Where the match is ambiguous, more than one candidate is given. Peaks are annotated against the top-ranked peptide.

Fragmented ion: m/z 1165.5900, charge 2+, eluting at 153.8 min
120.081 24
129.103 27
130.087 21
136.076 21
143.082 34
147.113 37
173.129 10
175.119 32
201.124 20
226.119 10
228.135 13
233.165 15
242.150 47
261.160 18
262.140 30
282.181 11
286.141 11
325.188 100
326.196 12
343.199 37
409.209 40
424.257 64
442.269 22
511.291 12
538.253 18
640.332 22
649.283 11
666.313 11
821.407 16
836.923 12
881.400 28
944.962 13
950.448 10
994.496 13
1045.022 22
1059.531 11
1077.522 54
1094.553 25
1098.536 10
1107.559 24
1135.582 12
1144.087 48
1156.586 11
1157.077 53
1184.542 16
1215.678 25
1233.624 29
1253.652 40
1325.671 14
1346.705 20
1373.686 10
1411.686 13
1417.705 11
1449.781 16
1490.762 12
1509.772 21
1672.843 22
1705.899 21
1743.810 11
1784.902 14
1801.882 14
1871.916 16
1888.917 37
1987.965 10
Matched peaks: 325.188 = b(3)-H2O | 424.257 = b(4)-H2O | 1077.522 = y(9) | 1157.077 = prec-NH3 2+ | 242.150 = b(2) | 1253.652 = b(10) | 409.209 = y(3) | 343.199 = b(3) | 1888.917 = y(15) | 147.113 = y(1) | 143.082 = b(1) | 262.140 = y(2) | 1233.624 = y(10) | 881.400 = y(7) | 129.103 = y(1)-H2O | 1094.553 = y(18) 2+ | 120.081 = Imm-F | 1045.022 = y(17) 2+ | 1672.843 = y(13) | 442.269 = b(4) | 640.332 = b(6)-H2O | 1509.772 = y(12) | 130.087 = y(1)-NH3 | 136.076 = Imm-Y | 201.124 = int(VT) | 1346.705 = y(11) | 538.253 = y(4) | 821.407 = b(7) | 1449.781 = b(12) | 1801.882 = y(14) | 994.496 = y(16) 2+ | 944.962 = y(15) 2+ | 836.923 = y(13) 2+ | 511.291 = b(5)-H2O | 1156.586 = prec-H2O 2+ | 666.313 = y(5) | 649.283 = y(5)-NH3 | 1987.965 = y(16) | 173.129 = int(VT-CO)
Sequence: (+43.01)-VVTVSEYYLRPVSQQEFDK (0.99)
Modifications: carbamylation on the N-terminus
Bond coverage: 16 of 18
Protein: G-patch domain and KOW motifs-containing protein (GPKOW, Q92917)
Taxon: Homo sapiens
Neutral mass: 2329.165 Da

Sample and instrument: Material from Homo sapiens was analysed. Experimental condition: run type: fraction series; strain: HEK293; material: cells; dose: 250 µg peptide; fraction: 02. Digestion enzyme: trypsin. How were the ions fragmented? By HCD.